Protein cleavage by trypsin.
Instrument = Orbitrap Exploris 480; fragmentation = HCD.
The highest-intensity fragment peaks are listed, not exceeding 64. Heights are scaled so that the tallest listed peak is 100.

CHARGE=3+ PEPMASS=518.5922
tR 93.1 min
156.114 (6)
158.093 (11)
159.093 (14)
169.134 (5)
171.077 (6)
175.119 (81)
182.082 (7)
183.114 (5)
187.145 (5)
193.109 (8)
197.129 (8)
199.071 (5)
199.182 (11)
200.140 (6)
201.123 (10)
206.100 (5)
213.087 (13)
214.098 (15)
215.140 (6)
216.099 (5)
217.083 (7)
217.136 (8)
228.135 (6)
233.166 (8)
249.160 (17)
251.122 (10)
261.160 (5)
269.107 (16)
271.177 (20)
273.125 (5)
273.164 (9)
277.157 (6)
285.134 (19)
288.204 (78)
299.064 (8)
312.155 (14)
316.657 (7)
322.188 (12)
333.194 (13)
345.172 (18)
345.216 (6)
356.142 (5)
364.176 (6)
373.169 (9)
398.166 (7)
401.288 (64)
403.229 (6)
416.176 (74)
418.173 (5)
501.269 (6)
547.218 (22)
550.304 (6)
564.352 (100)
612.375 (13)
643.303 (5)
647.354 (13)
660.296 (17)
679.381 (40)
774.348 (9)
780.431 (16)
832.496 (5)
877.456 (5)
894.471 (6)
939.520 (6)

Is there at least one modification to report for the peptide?
The answer is no.

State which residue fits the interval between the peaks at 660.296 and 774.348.
The residue matching the gap of 114.052 is asparagine (N), residue mass 114.043.

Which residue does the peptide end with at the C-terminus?
Arginine, i.e. R.

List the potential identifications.
MFHMLNTDYILR (very strong, 99%)

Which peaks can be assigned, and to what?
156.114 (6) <?>
158.093 (11) <y(1)-17>
159.093 (14) <?>
169.134 (5) <?>
171.077 (6) <?>
175.119 (81) <y(1)>
182.082 (7) <?>
183.114 (5) <?>
187.145 (5) <?>
193.109 (8) <?>
197.129 (8) <?>
199.071 (5) <int(TD-18)>
199.182 (11) <?>
200.140 (6) <int(LN-28)>
201.123 (10) <?>
206.100 (5) <?>
213.087 (13) <?>
214.098 (15) <?>
215.140 (6) <?>
216.099 (5) <int(NT)>
217.083 (7) <int(TD)>
217.136 (8) <?>
228.135 (6) <int(LN)>
233.166 (8) <?>
249.160 (17) <int(YI-28)>
251.122 (10) <a(2)>
261.160 (5) <?>
269.107 (16) <int(HM)>
271.177 (20) <y(2)-17>
273.125 (5) <?>
273.164 (9) <?>
277.157 (6) <int(YI)>
285.134 (19) <int(FH)>
288.204 (78) <y(2)>
299.064 (8) <?>
312.155 (14) <?>
316.657 (7) <?>
322.188 (12) <?>
333.194 (13) <?>
345.172 (18) <?>
345.216 (6) <?>
356.142 (5) <?>
364.176 (6) <?>
373.169 (9) <?>
398.166 (7) <b(3)-18>
401.288 (64) <y(3)>
403.229 (6) <?>
416.176 (74) <b(3)>
418.173 (5) <?>
501.269 (6) <?>
547.218 (22) <b(4)>
550.304 (6) <?>
564.352 (100) <y(4)>
612.375 (13) <?>
643.303 (5) <?>
647.354 (13) <?>
660.296 (17) <b(5)>
679.381 (40) <y(5)>
774.348 (9) <b(6)>
780.431 (16) <y(6)>
832.496 (5) <?>
877.456 (5) <?>
894.471 (6) <y(7)>
939.520 (6) <?>

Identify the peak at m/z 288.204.
m/z 288.204 is identified as y(2), representing the last 2 residues (LR), charge 1+.

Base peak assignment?
m/z 564.352 is due to y(4), that is, the last 4 residues (YILR), charge 1+.

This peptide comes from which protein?
TIP41-like protein (A0A8R2LZH9), residues 223 to 234; number of other genes with the same peptide: 1.

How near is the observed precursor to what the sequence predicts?
Referenced to the computed m/z of 518.5916, the error is +1.1 ppm.